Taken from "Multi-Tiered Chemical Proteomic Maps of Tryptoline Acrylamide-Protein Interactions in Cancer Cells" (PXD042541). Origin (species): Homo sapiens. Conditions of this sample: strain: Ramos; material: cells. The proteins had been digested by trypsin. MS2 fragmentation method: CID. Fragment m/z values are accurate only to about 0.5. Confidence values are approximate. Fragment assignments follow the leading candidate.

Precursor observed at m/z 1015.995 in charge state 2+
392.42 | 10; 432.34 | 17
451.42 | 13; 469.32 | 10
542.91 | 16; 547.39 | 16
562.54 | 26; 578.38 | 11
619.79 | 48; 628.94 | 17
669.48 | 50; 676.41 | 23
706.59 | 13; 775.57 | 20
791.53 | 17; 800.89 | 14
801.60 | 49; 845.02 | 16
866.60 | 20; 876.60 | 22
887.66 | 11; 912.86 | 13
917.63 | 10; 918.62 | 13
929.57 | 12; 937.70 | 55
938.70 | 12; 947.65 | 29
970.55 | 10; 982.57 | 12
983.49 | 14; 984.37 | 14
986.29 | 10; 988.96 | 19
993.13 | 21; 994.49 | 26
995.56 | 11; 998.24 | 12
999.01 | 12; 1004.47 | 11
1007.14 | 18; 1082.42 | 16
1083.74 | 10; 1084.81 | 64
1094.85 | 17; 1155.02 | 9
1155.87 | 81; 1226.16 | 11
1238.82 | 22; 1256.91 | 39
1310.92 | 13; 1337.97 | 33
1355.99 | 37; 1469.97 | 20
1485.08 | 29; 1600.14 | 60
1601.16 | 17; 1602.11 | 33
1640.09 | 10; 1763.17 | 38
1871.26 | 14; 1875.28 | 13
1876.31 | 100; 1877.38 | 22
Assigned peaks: 392.42 is b1 | 432.34 is y3 | 547.39 is y4 | 562.54 is b3 | 619.79 is b4 | 676.41 is y5 | 706.59 is b5 | 775.57 is y6 | 866.60 is b6 | 876.60 is y7 | 937.70 is b7 | 938.70 is b7+i | 947.65 is y8 | 1007.14 is prec-H2O^2 | 1084.81 is b8 | 1094.85 is y9 | 1155.87 is b9 | 1238.82 is b10-H2O | 1256.91 is b10 | 1337.97 is b11-H2O | 1355.99 is b11 | 1469.97 is y13 | 1485.08 is b12 | 1600.14 is b13 | 1601.16 is b13+i | 1640.09 is y15 | 1763.17 is b14 | 1876.31 is b15 | 1877.38 is b15+i
Match: (tmtpro)-SGIGSC(cam)AFATVEDYLH 99%
Calculated mass: 2029.9740 Da
Intensity explained: 62%
From protein: Ran-binding protein 9 (RANBP9, Q96S59)
Position in protein: 714-729
Species: Homo sapiens
Observed mass: 2029.975 Da
Order taken from the database: G2-I3